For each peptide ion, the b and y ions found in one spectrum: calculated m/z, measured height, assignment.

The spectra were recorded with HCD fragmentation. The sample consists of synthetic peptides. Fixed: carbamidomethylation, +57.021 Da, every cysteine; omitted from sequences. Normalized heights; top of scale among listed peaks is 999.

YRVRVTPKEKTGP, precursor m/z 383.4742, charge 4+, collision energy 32
116.071 : 619 y1;
173.092 : 200 y2;
259.157 : 20 b6+++;
274.140 : 120 y3;
288.174 : 210 b4++;
320.172 : 40 b2;
334.207 : 20 b8+++;
337.708 : 80 b5++;
371.552 : 60 y10+++;
377.221 : 80 b9+++;
378.716 : 50 y7++;
388.232 : 999 b6++;
402.235 : 170 y4;
419.240 : 20 b3;
419.919 : 100 b10+++;
436.759 : 40 b7++;
453.602 : 50 b11+++;
472.609 : 240 b12+++;
500.806 : 230 b8++;
531.277 : 230 y5;
556.825 : 40 y10++;
565.327 : 80 b9++;
629.375 : 80 b10++;
659.372 : 50 y6

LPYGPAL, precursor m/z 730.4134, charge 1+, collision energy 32
203.139 : 60 y2;
211.144 : 390 b2;
300.192 : 689 y3;
357.213 : 579 y4;
374.207 : 190 b3;
431.229 : 390 b4;
520.277 : 150 y5;
528.282 : 50 b5;
599.319 : 300 b6;
617.329 : 999 y6

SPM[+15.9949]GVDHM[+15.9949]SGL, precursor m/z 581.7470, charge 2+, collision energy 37
132.102 : 494 y1;
185.092 : 932 b2;
189.123 : 382 y2;
276.155 : 326 y3;
332.127 : 146 b3;
370.655 : 808 b7++;
389.149 : 370 b4;
423.191 : 483 y4;
444.173 : 382 b8++;
487.689 : 112 b9++;
488.217 : 292 b5;
516.200 : 337 b10++;
538.231 : 730 y10++;
560.250 : 584 y5;
603.244 : 213 b6;
675.277 : 999 y6;
740.303 : 292 b7;
774.345 : 236 y7;
831.367 : 977 y8;
978.402 : 404 y9

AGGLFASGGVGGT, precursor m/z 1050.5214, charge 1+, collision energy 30
186.087 : 150 b3;
299.171 : 859 b4;
446.240 : 999 b5;
447.220 : 360 y6;
517.277 : 919 b6;
534.252 : 649 y7;
604.309 : 430 b7;
605.289 : 569 y8;
718.352 : 709 b9;
752.357 : 220 y9;
817.420 : 589 b10

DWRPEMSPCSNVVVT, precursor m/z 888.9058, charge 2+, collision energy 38
120.066 : 70 y1;
219.134 : 160 y2;
302.114 : 50 b2;
451.695 : 80 b7++;
458.215 : 360 b3;
500.221 : 120 b8++;
555.267 : 80 b4;
580.237 : 110 b9++;
623.753 : 30 b10++;
680.774 : 60 b11++;
684.310 : 180 b5;
730.308 : 150 b12++;
815.350 : 360 b6;
902.383 : 999 b7;
1159.466 : 140 b9;
1246.498 : 70 b10;
1360.541 : 250 b11

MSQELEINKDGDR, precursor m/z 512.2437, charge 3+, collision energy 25
175.119 : 30 y1;
219.080 : 100 b2;
347.167 : 30 y3;
352.670 : 20 y6++;
409.212 : 40 y7++;
462.194 : 40 y4;
473.733 : 40 y8++;
476.181 : 20 b4;
530.275 : 110 y9++;
590.289 : 10 y5;
594.796 : 230 y10++;
658.826 : 340 y11++;
702.342 : 999 y12++;
704.332 : 30 y6;
817.416 : 20 y7;
946.459 : 20 y8;
1059.543 : 20 y9

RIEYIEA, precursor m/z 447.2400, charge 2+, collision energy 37
219.098 : 30 y2;
270.192 : 50 b2;
399.235 : 699 b3;
562.298 : 999 b4;
675.382 : 240 b5;
804.425 : 70 b6

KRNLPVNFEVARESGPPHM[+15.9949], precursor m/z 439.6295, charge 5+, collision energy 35
166.053 : 470 y1;
256.669 : 160 b4++;
285.203 : 10 b2;
303.112 : 310 y2;
305.195 : 360 b5++;
354.729 : 519 b6++;
399.246 : 50 b3;
400.165 : 539 y3;
411.751 : 639 b7++;
463.711 : 30 y8++;
485.285 : 400 b8++;
497.218 : 140 y4;
499.230 : 529 y9++;
512.330 : 300 b4;
547.634 : 20 b14+++;
548.764 : 999 y10++;
554.239 : 50 y5;
566.641 : 20 b15+++;
599.298 : 30 y16+++;
613.285 : 160 y11++;
686.819 : 20 y12++;
708.452 : 130 b6;
822.494 : 130 b7

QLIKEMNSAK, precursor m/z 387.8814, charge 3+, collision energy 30
147.113 : 999 y1;
218.150 : 260 y2;
242.150 : 160 b2;
305.182 : 390 y3;
404.205 : 490 y7++;
419.225 : 470 y4;
460.747 : 100 y8++;
508.266 : 90 b9++;
550.265 : 420 y5;
679.308 : 739 y6;
807.403 : 290 y7;
920.487 : 30 y8

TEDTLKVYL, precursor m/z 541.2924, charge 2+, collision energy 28
132.102 : 420 y1;
231.098 : 979 b2;
295.165 : 400 y2;
346.124 : 290 b3;
447.172 : 130 b4;
475.745 : 40 b8++;
522.329 : 240 y4;
560.256 : 110 b5;
635.413 : 190 y5;
688.351 : 100 b6;
736.460 : 220 y6;
787.420 : 579 b7;
851.487 : 999 y7;
950.483 : 320 b8;
980.530 : 120 y8

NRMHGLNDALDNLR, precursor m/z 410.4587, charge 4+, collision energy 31
175.119 : 110 y1;
270.129 : 40 b4++;
271.151 : 20 b2;
288.203 : 60 y2;
298.640 : 100 b5++;
355.182 : 90 b6++;
402.192 : 20 b3;
402.246 : 190 y3;
412.203 : 240 b7++;
469.717 : 999 b8++;
505.235 : 160 b9++;
517.273 : 470 y4;
539.251 : 100 b4;
596.272 : 60 b5;
630.357 : 130 y5;
709.356 : 30 b6

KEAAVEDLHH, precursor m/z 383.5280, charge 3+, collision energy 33
156.077 : 999 y1;
203.614 : 90 y3++;
258.145 : 320 b2;
261.127 : 40 y4++;
293.136 : 330 y2;
329.182 : 400 b3;
400.219 : 799 b4;
406.220 : 170 y3;
499.287 : 350 b5;
521.247 : 340 y4;
650.289 : 300 y5;
743.357 : 60 b7